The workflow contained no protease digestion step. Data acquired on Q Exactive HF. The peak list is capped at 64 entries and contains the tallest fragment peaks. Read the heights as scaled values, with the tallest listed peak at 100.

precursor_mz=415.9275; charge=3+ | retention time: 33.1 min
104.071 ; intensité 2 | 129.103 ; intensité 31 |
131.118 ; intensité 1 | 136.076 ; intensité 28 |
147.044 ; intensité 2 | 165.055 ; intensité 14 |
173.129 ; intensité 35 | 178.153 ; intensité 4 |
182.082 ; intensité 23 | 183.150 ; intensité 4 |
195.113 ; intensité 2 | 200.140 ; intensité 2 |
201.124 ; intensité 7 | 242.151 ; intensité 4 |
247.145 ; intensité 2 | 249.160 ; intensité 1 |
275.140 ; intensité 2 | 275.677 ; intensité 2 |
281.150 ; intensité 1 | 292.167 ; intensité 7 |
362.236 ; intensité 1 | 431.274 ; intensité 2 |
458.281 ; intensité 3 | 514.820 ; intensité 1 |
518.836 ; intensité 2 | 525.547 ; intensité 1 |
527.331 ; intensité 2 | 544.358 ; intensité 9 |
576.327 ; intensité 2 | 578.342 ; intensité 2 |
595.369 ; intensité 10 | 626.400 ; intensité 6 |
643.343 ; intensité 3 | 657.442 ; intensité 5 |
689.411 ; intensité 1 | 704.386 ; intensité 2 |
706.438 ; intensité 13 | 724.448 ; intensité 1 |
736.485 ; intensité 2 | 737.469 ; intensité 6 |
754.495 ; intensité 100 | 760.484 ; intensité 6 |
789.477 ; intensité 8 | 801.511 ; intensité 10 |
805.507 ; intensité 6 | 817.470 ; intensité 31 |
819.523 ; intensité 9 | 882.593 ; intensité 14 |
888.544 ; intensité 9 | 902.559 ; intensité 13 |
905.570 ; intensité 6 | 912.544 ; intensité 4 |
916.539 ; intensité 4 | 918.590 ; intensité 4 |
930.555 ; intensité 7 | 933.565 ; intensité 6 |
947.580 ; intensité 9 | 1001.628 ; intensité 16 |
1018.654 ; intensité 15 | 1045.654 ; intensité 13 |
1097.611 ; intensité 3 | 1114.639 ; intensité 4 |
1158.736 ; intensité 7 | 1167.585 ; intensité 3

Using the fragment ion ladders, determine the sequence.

The neutral mass of the precursor (m/z 415.9275, 3+) is 1244.761 Da.

y ions in order from the C-terminus, measured from water plus a proton (19.018):
y(n) 431.274: +412.256 = a gap, left open
y(n) 544.358: +113.084 = L/I
y(n) 657.442: +113.084 = L/I
y(n) 754.495: +97.053 = P
y(n) 882.593: +128.098 = K
y(n) 1045.654: +163.061 = Y
y(n) 1158.736: +113.082 = L/I
From the last y ion to the whole peptide (MH+): 87.03 = S

Result: SLYKPLL<gap 412.256>, incomplete where a mass is shown. Any L could be I.

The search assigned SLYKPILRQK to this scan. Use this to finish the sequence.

RQK weighs 412.255, for the gap of 412.256.
Calculated mass 1244.760 Da; observed 1244.761 Da.

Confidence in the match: confident
Explained peaks:
mz,ion
129.103,y1-H2O
136.076,imm Y
173.129,a2
201.124,b2
292.167,int YK
431.274,y3
514.820,y8-NH3^2
527.331,y4-NH3
544.358,y4
657.442,y5
737.469,y6-NH3
754.495,y6
882.593,y7
1045.654,y8
1158.736,y9